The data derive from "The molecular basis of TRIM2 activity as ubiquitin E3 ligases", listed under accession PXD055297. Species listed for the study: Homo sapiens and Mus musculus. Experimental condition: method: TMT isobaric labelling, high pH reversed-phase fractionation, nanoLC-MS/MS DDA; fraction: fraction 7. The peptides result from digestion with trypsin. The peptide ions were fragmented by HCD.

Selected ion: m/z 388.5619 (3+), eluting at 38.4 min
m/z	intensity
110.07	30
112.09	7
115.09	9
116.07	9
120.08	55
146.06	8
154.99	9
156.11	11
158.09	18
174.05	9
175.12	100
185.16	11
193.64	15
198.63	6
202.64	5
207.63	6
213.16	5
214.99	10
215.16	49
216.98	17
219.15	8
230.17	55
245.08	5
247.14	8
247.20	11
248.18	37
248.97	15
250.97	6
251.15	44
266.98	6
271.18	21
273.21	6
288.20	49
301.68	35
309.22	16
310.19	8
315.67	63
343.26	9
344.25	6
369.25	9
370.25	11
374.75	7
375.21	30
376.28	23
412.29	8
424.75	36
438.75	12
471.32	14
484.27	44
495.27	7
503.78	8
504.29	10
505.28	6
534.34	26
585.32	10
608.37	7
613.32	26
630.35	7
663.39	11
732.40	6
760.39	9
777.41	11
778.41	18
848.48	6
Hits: {"(tmt)-RDELVFR": "tentative, 40%", "(tmt)-RDEIVFR": "tentative, 40%"}
Neutral mass: 1162.664 Da
Peaks accounted for (top candidate):
mz,ion
175.12,y1
534.34,y4
663.39,y5
778.41,y6
193.64,b1^2+
251.15,b2^2+
630.35,b3
315.67,b3^2+
158.09,y1-NH3
484.27,b2-NH3
613.32,b3-NH3
112.09,Imm-R-NH3
120.08,Imm-F
230.17,cleaved tag